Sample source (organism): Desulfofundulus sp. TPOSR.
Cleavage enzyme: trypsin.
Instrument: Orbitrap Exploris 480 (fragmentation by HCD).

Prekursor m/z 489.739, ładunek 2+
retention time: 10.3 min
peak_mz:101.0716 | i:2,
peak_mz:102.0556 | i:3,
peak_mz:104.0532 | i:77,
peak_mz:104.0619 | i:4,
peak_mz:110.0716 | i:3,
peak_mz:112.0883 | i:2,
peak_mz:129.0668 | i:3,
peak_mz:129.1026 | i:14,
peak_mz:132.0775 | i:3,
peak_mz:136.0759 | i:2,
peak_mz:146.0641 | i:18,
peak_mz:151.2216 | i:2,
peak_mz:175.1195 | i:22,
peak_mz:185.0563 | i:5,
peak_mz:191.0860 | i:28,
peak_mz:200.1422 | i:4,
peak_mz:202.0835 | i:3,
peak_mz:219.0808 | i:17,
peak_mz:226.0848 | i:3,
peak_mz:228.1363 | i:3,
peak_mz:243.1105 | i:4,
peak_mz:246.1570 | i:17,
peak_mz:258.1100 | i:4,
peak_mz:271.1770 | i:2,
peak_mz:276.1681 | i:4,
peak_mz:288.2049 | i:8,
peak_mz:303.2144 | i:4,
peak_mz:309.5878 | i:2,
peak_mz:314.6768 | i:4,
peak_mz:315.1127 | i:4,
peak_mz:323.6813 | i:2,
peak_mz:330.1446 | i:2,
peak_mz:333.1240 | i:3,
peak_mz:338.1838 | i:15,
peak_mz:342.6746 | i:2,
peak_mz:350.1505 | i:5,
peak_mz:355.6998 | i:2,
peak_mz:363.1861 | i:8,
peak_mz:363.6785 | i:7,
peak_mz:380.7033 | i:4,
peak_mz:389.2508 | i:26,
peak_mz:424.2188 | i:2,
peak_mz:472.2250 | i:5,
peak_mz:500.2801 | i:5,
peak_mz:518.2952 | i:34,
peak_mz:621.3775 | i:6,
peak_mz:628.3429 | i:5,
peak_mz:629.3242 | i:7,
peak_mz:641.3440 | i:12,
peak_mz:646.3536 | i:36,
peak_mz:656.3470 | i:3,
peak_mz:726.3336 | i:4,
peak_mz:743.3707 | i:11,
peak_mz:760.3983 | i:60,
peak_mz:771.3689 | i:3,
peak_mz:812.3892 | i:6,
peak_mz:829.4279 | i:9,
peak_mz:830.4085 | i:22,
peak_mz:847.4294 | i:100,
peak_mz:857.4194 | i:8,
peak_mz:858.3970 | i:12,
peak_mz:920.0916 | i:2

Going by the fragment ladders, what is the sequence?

A neutral mass of 977.463 Da follows from the precursor at m/z 489.739 with charge 2+.

y series from the C-terminal end, starting value H2O + H+ (19.018):
y1 175.1195: +156.1017 = R
y2 288.2049: +113.0854 = L/I
y3 389.2508: +101.0459 = T
y4 518.2952: +129.0444 = E
y5 646.3536: +128.0584 = Q
y6 760.3983: +114.0447 = N
y7 847.4294: +87.0311 = S
Gap between the last y ion and the whole peptide (MH+): 131.04 = M

In the b series, reading runs from the N-terminus and begins at a proton (1.007):
b2 219.0808: +218.0735 = a gap, perhaps A + M(+15.99), or M + S
b3 333.1240: +114.0432 = N

The peptide assignment is MSNQETLR, for which the calculated mass is 977.460 Da. The masses do not tell L from I, so that choice is not read from the ladders.

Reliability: 99%
Ions assigned: {"175.12": "y1", "288.20": "y2", "389.25": "y3", "518.30": "y4", "646.35": "y5", "323.68": "y5++", "760.40": "y6", "380.70": "y6++", "847.43": "y7", "424.22": "y7++", "219.08": "b2", "333.12": "b3", "271.18": "y2-NH3", "500.28": "y4-H2O", "628.34": "y5-H2O", "629.32": "y5-NH3", "314.68": "y5-H2O++", "743.37": "y6-NH3", "830.41": "y7-NH3", "315.11": "b3-H2O", "191.09": "a2", "202.08": "internal SN", "243.11": "internal NQ", "258.11": "internal QE", "330.14": "internal SNQ", "101.07": "imm Q", "102.06": "imm E", "104.05": "imm M", "112.09": "imm R-NH3"}